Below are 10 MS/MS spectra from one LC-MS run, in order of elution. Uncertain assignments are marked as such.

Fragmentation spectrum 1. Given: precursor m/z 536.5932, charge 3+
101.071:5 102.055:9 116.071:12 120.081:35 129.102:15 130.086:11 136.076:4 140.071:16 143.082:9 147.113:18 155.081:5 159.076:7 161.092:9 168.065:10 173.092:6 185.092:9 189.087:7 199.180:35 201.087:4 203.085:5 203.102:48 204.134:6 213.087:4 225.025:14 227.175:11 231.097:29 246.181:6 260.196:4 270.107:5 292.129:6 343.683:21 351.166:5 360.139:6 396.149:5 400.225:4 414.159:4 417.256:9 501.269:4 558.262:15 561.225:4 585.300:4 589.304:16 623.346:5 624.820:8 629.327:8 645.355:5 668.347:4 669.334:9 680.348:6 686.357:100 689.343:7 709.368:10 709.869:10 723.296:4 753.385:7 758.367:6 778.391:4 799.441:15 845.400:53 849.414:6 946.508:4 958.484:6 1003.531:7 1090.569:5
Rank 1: TEEASSGFLPGDRNK, probability 99%
Share of listed intensity explained: 56%
Identified fragments: 102.055 [imm. E] | 120.081 [imm. F] | 129.102 [y1-H2O] | 130.086 [y1-NH3] | 147.113 [y1] | 155.081 [internal-PG] | 159.076 [internal-AS] | 173.092 [internal-EA-CO] | 201.087 [internal-EA] | 203.102 [a2] | 213.087 [b2-H2O] | 231.097 [b2] | 270.107 [internal-PGD] | 292.129 [internal-SGF] | 343.683 [y6++] | 360.139 [b3] | 400.225 [y7++] | 417.256 [y3] | 589.304 [y5] | 624.820 [y12++] | 668.347 [y6-H2O] | 669.334 [y6-NH3] | 686.357 [y6] | 689.343 [y13++] | 799.441 [y7] | 946.508 [y8] | 1003.531 [y9] | 1090.569 [y10]

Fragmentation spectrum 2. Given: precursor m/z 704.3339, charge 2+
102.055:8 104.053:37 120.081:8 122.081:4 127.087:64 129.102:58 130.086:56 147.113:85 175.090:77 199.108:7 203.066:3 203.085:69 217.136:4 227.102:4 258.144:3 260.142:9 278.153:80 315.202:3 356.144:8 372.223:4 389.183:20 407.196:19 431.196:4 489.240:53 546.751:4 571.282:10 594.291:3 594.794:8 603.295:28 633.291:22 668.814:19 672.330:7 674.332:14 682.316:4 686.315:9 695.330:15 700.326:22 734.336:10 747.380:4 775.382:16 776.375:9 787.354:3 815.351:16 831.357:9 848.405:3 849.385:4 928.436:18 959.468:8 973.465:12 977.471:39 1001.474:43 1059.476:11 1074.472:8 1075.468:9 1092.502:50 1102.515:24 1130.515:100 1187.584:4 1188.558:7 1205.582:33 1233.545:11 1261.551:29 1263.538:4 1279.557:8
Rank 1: AMIDSRTPEEMK, probability 99%
Share of listed intensity explained: 80%
Identified fragments: 102.055 [imm. E] | 104.053 [imm. M] | 129.102 [y1-H2O] | 130.086 [y1-NH3] | 147.113 [y1] | 175.090 [a2] | 199.108 [internal-TP] | 203.066 [internal-DS] | 203.085 [b2] | 227.102 [internal-PE] | 260.142 [y2-H2O] | 278.153 [y2] | 356.144 [internal-PEE] | 389.183 [y3-H2O] | 407.196 [y3] | 431.196 [b4] | 489.240 [y8++] | 546.751 [y9++] | 594.291 [y10-H2O++] | 603.295 [y10++] | 633.291 [y5] | 668.814 [y11++] | 674.332 [b6] | 695.330 [prec-H2O++] | 734.336 [y6] | 747.380 [a7] | 775.382 [b7] | 959.468 [y8-H2O] | 977.471 [y8] | 1001.474 [b9] | 1075.468 [y9-NH3] | 1092.502 [y9] | 1102.515 [a10] | 1130.515 [b10] | 1188.558 [y10-NH3] | 1205.582 [y10] | 1261.551 [b11]

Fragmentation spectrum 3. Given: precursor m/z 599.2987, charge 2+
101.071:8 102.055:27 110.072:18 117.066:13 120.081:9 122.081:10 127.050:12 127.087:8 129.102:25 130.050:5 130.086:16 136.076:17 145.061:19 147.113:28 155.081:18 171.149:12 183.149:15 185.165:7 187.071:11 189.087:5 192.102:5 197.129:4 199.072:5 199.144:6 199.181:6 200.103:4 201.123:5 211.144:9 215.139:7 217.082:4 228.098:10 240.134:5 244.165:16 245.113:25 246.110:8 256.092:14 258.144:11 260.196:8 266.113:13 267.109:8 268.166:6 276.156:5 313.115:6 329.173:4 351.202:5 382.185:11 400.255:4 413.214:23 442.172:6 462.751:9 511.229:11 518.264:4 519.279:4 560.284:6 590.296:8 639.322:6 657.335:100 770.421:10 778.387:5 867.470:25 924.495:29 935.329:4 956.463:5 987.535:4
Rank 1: GSQ(deam)GPLPFHEK, probability 99%
Share of listed intensity explained: 72%
Identified fragments: 102.055 [imm. E] | 110.072 [imm. H] | 117.066 [a2] | 120.081 [imm. F] | 127.050 [b2-H2O] | 127.087 [internal-GP-CO] | 129.102 [y1-H2O] | 130.086 [y1-NH3] | 145.061 [b2] | 147.113 [y1] | 155.081 [internal-GP] | 183.149 [internal-PL-CO] | 187.071 [internal-Q(deam)G] | 189.087 [internal-SQ(deam)-CO] | 199.072 [internal-SQ(deam)-H2O] | 211.144 [internal-PL] | 217.082 [internal-SQ(deam)] | 246.110 [a3] | 256.092 [b3-H2O] | 258.144 [y2-H2O] | 267.109 [internal-HE] | 268.166 [internal-GPL] | 276.156 [y2] | 313.115 [b4-H2O] | 329.173 [y5++] | 382.185 [internal-PFH] | 413.214 [y3] | 462.751 [y8++] | 511.229 [internal-PFHE] | 518.264 [y9-H2O++] | 560.284 [y4] | 590.296 [prec-H2O++] | 639.322 [y5-H2O] | 657.335 [y5] | 770.421 [y6] | 867.470 [y7] | 924.495 [y8]

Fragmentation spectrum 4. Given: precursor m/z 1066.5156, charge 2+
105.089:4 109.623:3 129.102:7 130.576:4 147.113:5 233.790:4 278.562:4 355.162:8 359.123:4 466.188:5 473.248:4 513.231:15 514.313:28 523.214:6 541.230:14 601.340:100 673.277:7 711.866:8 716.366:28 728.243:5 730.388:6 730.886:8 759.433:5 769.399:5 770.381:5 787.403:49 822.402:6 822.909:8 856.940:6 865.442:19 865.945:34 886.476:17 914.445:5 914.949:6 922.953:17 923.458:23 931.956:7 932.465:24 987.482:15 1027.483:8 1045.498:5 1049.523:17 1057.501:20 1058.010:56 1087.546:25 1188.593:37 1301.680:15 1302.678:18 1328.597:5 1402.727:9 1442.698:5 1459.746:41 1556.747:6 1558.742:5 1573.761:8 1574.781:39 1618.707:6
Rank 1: GTENGVN(deam)GTLTSNVADSPRNK, probability 90%; else GTEN(deam)GVNGTLTSNVADSPRNK, probability 5%
Share of listed intensity explained: 79%
Identified fragments (best match): 129.102 [y1-H2O] | 147.113 [y1] | 514.313 [y4] | 541.230 [b6-NH3] | 601.340 [y5] | 673.277 [b7] | 716.366 [y6] | 730.388 [y14++] | 730.886 [y14++ 13C] | 769.399 [y7-H2O] | 770.381 [y7-NH3] | 787.403 [y7] | 856.940 [y17-H2O++] | 865.945 [y17++] | 886.476 [y8] | 914.445 [y18-NH3++] | 914.949 [y18-NH3++ 13C] | 922.953 [y18++] | 923.458 [y18++ 13C] | 987.482 [y19++] | 1027.483 [b11-H2O] | 1057.501 [prec-H2O++] | 1058.010 [prec-NH3++] | 1087.546 [y10] | 1188.593 [y11] | 1301.680 [y12] | 1302.678 [y12 13C] | 1328.597 [b14-NH3] | 1402.727 [y13] | 1442.698 [y14-NH3] | 1459.746 [y14] | 1556.747 [y15-H2O] | 1574.781 [y15] | 1618.707 [b17]

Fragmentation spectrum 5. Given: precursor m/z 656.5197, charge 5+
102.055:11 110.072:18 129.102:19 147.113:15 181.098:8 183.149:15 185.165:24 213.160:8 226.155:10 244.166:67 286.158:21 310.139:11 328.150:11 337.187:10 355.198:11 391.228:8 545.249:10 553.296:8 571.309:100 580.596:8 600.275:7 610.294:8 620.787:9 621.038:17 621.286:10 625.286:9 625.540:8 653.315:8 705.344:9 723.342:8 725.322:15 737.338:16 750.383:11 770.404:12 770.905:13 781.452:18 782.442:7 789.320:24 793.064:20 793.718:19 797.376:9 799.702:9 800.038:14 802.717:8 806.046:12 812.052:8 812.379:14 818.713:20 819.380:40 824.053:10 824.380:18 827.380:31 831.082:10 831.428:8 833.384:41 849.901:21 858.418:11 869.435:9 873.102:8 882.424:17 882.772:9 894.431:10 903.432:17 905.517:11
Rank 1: (ac)-M(ox)RAQEDLEGRTQHETTRDPSTPLPTEPK, probability 90%
Share of listed intensity explained: 53%
Identified fragments: 102.055 [imm. E] | 110.072 [imm. H] | 129.102 [y1-H2O] | 147.113 [y1] | 226.155 [y2-H2O] | 244.166 [y2] | 286.158 [y5++] | 310.139 [internal-PTE-H2O] | 328.150 [internal-PTE] | 355.198 [y3-H2O] | 391.228 [y7++] | 545.249 [b4] | 553.296 [y5-H2O] | 571.309 [y5] | 580.596 [b14+++] | 610.294 [b5-CH4SO] | 725.322 [b6-CH4SO] | 737.338 [b12++] | 770.404 [y14++] | 770.905 [y14++ 13C] | 781.452 [y7] | 789.320 [b6] | 793.064 [y21+++] | 799.702 [b20+++] | 800.038 [b20+++ 13C] | 833.384 [b21+++] | 903.432 [b23+++]

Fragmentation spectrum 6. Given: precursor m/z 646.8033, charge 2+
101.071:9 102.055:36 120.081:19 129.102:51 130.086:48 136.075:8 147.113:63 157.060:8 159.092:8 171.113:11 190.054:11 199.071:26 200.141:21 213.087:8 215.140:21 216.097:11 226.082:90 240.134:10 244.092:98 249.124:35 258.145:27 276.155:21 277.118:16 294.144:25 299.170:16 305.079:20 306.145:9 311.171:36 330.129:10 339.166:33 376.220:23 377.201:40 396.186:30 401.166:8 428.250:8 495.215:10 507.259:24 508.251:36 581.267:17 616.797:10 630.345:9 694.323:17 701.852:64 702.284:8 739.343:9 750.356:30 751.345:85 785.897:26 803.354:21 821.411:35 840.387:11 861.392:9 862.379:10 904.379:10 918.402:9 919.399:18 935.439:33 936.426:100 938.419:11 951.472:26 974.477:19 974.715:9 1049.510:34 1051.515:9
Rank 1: ENLGQGWMTQ(deam)K, probability 99%
Share of listed intensity explained: 54%
Identified fragments: 101.071 [imm. Q] | 102.055 [a1] | 129.102 [y1-H2O] | 130.086 [y1-NH3] | 147.113 [y1] | 159.092 [imm. W] | 171.113 [internal-LG] | 216.097 [a2] | 226.082 [b2-H2O] | 244.092 [b2] | 258.145 [y2-H2O] | 276.155 [y2] | 299.170 [internal-LGQ] | 339.166 [b3-H2O] | 377.201 [y3] | 396.186 [b4-H2O] | 581.267 [b6-H2O] | 694.323 [y5] | 751.345 [y6] | 861.392 [y7-H2O] | 862.379 [y7-NH3] | 919.399 [y8-NH3] | 936.426 [y8] | 1049.510 [y9]

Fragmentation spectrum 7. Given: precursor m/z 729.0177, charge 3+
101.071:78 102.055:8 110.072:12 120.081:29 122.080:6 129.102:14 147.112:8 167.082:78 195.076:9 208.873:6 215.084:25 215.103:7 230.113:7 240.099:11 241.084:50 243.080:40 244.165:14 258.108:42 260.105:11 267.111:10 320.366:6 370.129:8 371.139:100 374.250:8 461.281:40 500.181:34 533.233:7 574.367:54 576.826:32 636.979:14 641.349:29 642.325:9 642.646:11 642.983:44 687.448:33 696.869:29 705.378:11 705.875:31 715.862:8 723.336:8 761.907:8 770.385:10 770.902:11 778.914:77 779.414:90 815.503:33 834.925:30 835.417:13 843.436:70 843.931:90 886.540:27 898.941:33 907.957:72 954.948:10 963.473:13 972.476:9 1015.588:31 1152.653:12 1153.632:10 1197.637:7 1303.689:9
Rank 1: (pyro)-QMQEEFQEHEAQLLSRAK, probability 99%
Share of listed intensity explained: 76%
Identified fragments: 101.071 [imm. Q] | 102.055 [imm. E] | 110.072 [imm. H] | 120.081 [imm. F] | 129.102 [y1-H2O] | 147.112 [y1] | 215.084 [a2] | 230.113 [internal-QE-CO] | 240.099 [internal-QE-H2O] | 243.080 [b2] | 258.108 [internal-QE] | 260.105 [internal-MQ] | 267.111 [internal-EH] | 371.139 [b3] | 374.250 [y3] | 461.281 [y4] | 500.181 [b4] | 574.367 [y5] | 576.826 [y10++] | 641.349 [y11++] | 687.448 [y6] | 696.869 [y12-NH3++] | 705.378 [y12++] | 723.336 [prec-NH3+++] | 778.914 [y13++] | 779.414 [y13++ 13C] | 815.503 [y7] | 834.925 [y14-NH3++] | 843.436 [y14++] | 843.931 [y14++ 13C] | 886.540 [y8] | 898.941 [y15-H2O++] | 907.957 [y15++] | 963.473 [y16-NH3++] | 1015.588 [y9] | 1152.653 [y10]

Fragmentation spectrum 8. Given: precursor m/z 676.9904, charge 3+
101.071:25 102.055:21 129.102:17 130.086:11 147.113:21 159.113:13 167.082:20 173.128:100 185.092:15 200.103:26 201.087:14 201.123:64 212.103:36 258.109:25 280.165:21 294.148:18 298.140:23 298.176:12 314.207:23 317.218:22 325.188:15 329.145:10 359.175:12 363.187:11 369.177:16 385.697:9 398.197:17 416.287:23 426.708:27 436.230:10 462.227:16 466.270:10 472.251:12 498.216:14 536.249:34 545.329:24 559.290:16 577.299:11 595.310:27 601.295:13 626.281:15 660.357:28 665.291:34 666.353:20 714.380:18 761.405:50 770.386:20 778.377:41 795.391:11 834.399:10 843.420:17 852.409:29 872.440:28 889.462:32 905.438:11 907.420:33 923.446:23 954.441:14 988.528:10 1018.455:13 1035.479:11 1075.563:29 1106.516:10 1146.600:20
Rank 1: PSLPAEAEGAAQELENQM(ox)K, probability 99%
Share of listed intensity explained: 48%
Identified fragments: 101.071 [imm. Q] | 102.055 [imm. E] | 129.102 [y1-H2O] | 130.086 [y1-NH3] | 147.113 [y1] | 167.082 [b2-H2O] | 185.092 [b2] | 200.103 [internal-GAA] | 258.109 [internal-AEG] | 280.165 [b3-H2O] | 294.148 [y2] | 298.140 [internal-PAE] | 298.176 [b3] | 329.145 [internal-AQE] | 369.177 [internal-PAEA] | 466.270 [b5] | 472.251 [y4-CH4SO] | 498.216 [internal-PAEAE] | 536.249 [y4] | 577.299 [b6-H2O] | 595.310 [b6] | 601.295 [y5-CH4SO] | 665.291 [y5] | 714.380 [y6-CH4SO] | 778.377 [y6] | 795.391 [b8] | 834.399 [b9-H2O] | 843.420 [y7-CH4SO] | 852.409 [b9] | 905.438 [b10-H2O] | 907.420 [y7] | 923.446 [b10] | 1018.455 [y8-NH3] | 1035.479 [y8] | 1106.516 [y9]

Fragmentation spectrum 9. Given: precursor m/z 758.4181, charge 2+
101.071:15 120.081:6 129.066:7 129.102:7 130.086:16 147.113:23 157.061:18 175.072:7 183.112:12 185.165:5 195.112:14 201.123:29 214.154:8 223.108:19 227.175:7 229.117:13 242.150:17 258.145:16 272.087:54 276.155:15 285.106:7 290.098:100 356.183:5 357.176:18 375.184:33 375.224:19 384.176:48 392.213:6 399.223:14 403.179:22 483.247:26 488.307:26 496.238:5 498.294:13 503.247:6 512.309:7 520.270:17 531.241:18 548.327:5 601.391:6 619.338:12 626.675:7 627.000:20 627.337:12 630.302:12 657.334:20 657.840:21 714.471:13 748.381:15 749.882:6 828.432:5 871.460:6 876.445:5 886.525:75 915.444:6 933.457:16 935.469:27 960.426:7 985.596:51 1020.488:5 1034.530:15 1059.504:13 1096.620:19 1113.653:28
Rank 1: SSDIQVGDLIIVEK, probability 55%; else SSN(deam)IQVGDLIIVEK, probability 35%
Identified fragments (best match): 101.071 [imm. Q] | 129.102 [y1-H2O] | 130.086 [y1-NH3] | 147.113 [y1] | 157.061 [b2-H2O] | 175.072 [b2] | 201.123 [internal-DI-CO] | 214.154 [internal-IQ-CO] | 227.175 [internal-LI] | 229.117 [internal-DI] | 242.150 [internal-IQ] | 258.145 [y2-H2O] | 272.087 [b3-H2O] | 276.155 [y2] | 290.098 [b3] | 357.176 [internal-DIQ] | 375.224 [y3] | 399.223 [internal-GDLI] | 403.179 [b4] | 488.307 [y4] | 503.247 [a5] | 531.241 [b5] | 548.327 [y10-H2O++] | 601.391 [y5] | 630.302 [b6] | 714.471 [y6] | 886.525 [y8] | 915.444 [b9] | 985.596 [y9] | 1096.620 [y10-NH3] | 1113.653 [y10]

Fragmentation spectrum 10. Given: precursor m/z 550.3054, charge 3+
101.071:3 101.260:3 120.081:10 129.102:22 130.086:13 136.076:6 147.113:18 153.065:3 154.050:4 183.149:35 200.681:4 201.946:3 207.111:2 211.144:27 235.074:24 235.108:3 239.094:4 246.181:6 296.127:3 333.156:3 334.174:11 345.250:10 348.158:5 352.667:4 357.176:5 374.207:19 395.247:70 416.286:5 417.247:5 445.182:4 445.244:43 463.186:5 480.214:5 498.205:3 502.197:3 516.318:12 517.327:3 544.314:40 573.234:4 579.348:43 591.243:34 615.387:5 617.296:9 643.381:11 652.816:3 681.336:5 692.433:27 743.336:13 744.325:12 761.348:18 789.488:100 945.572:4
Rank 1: SM(ox)LDQLGVPLYAVVK, probability 99%
Share of listed intensity explained: 87%
Identified fragments: 101.071 [imm. Q] | 129.102 [y1-H2O] | 130.086 [y1-NH3] | 136.076 [imm. Y] | 147.113 [y1] | 183.149 [internal-PL-CO] | 207.111 [internal-YA-CO] | 211.144 [internal-PL] | 235.074 [b2] | 235.108 [internal-YA] | 246.181 [y2] | 334.174 [internal-YAV] | 345.250 [y3] | 348.158 [b3] | 357.176 [internal-LDQ] | 374.207 [internal-PLY] | 395.247 [y7++] | 416.286 [y4] | 445.244 [internal-PLYA] | 463.186 [b4] | 544.314 [internal-PLYAV] | 573.234 [b5-H2O] | 579.348 [y5] | 591.243 [b5] | 643.381 [internal-PLYAVV] | 692.433 [y6] | 743.336 [b7-H2O] | 744.325 [b7-NH3] | 761.348 [b7] | 789.488 [y7] | 945.572 [y9]

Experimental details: Sample species: Homo sapiens. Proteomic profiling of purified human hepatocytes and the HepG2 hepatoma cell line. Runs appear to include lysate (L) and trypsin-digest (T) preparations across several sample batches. Recorded for this sample: method: Q Exactive, LC-MS/MS. Digestion protease: trypsin. The data were collected using HCD fragmentation.